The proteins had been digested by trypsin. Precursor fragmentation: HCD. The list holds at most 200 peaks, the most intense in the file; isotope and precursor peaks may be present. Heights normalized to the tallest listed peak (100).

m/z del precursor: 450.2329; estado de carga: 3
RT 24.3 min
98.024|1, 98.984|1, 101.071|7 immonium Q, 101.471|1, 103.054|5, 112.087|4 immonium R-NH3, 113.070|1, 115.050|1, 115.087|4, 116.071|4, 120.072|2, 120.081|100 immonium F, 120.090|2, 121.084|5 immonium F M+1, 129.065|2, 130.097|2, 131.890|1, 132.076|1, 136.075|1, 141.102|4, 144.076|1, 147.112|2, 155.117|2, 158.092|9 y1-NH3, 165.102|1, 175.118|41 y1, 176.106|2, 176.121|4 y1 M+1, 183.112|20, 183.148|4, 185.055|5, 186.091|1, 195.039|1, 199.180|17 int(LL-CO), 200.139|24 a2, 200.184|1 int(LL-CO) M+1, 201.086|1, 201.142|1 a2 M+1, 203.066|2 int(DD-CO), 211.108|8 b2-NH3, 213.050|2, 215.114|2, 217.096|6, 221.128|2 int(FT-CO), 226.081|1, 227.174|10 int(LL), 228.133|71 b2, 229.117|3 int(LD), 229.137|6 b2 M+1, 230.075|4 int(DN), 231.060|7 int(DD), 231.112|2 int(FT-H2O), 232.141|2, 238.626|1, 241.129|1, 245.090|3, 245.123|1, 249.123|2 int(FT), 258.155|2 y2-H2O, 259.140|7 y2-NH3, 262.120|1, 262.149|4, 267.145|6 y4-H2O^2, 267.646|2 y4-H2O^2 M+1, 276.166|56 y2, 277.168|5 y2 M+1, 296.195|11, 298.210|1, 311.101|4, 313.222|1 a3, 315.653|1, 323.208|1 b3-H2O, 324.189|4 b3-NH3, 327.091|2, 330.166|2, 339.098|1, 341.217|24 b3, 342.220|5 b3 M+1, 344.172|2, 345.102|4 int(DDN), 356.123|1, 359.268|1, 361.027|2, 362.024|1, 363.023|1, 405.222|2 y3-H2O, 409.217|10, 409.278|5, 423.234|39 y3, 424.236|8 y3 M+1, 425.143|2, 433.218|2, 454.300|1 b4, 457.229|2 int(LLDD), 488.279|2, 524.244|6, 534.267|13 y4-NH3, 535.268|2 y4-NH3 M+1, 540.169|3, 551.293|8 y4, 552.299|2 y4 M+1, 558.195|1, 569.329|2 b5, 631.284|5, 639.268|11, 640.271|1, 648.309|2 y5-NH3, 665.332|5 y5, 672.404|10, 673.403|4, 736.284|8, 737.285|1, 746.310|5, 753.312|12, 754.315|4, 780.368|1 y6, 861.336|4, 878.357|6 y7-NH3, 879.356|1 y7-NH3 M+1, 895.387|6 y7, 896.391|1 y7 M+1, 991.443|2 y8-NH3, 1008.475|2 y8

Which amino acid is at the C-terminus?
Arginine, i.e. R.

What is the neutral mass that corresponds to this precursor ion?
1347.677 Da, where the mass equals 3 times (m/z − 1.00728).

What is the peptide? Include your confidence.
INLLDDNQFTR 99%
Probably co-isolated: FNDDFSR (2+), giving b2 (262.12), y2 (262.15), y3 (409.22), y4 (524.24), y5 (639.27), y6 (753.31)